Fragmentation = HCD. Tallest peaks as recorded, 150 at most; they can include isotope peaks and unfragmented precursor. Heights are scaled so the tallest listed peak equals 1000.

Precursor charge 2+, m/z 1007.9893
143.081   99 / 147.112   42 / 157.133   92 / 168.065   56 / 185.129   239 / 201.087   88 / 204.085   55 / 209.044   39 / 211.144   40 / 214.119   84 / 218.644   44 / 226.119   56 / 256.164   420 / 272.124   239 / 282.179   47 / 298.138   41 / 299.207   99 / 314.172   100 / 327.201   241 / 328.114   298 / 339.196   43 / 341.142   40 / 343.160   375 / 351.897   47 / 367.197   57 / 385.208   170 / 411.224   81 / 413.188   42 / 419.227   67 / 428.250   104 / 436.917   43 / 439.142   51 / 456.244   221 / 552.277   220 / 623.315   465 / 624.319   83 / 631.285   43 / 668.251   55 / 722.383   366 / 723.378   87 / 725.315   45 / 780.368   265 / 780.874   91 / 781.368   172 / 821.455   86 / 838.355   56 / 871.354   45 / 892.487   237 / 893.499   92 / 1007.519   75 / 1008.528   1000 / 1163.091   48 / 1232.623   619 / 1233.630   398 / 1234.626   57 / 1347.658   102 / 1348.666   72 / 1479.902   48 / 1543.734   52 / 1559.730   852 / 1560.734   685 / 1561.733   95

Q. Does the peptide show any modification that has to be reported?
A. No.

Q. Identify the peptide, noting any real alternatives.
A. LAAAEPDDPQDAVVANQYK
Assignment confidence: 99%

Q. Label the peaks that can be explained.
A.
147.11,y1
552.28,y4
623.32,y5
722.38,y6
821.46,y7
892.49,y8
1232.62,y11
1347.66,y12
1559.73,y14
780.37,y14++
185.13,b2
256.16,b3
327.20,b4
456.24,b5
157.13,a2
299.21,a4
428.25,a5
143.08,int. AA
201.09,int. AE
214.12,int. AAA
226.12,int. PQ
272.12,int. AAE
298.14,int. AEP
328.11,int. PDD
341.14,int. DPQ
343.16,int. AAAE
385.21,int. DAVV
668.25,int. PDDPQD
624.32,y5 13C
780.87,y14++ 13C
1233.63,y11 13C
1234.63,y11 13C2
1348.67,y12 13C
1560.73,y14 13C
1561.73,y14 13C2

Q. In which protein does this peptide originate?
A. Ubiquitin-conjugating enzyme E2 K (UBE2K, P61086), residues 117 to 135.